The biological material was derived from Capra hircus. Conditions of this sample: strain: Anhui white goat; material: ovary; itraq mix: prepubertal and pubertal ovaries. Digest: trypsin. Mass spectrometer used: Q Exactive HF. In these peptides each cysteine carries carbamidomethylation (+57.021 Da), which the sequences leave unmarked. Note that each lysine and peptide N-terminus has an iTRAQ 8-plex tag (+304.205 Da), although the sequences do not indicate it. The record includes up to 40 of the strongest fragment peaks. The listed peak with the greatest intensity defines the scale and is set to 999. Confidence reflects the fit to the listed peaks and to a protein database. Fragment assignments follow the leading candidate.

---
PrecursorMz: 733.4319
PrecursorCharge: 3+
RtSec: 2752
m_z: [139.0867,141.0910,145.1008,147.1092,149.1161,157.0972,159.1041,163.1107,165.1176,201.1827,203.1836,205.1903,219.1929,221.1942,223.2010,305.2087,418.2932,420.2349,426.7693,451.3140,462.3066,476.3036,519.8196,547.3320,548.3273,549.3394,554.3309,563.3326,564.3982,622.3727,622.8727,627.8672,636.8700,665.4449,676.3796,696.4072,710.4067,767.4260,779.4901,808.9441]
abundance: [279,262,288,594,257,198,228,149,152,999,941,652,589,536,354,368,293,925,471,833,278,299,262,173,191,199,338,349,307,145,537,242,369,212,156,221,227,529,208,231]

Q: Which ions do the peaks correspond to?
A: cleaved tag 305.2087; b1 420.2349; b2²⁺ 426.7693; y1 451.3140; b3²⁺ 476.3036; b4²⁺ 519.8196; b5-H2O²⁺ 554.3309; b5²⁺ 563.3326; y2 564.3982; b6-H2O²⁺ 627.8672; b6²⁺ 636.8700; y3 665.4449; b7²⁺ 710.4067; b8²⁺ 767.4260; y4 779.4901; b9-H2O²⁺ 808.9441

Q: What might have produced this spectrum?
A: DKVSSFFNTLK (confident)

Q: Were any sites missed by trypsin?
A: 1 missed: after K2.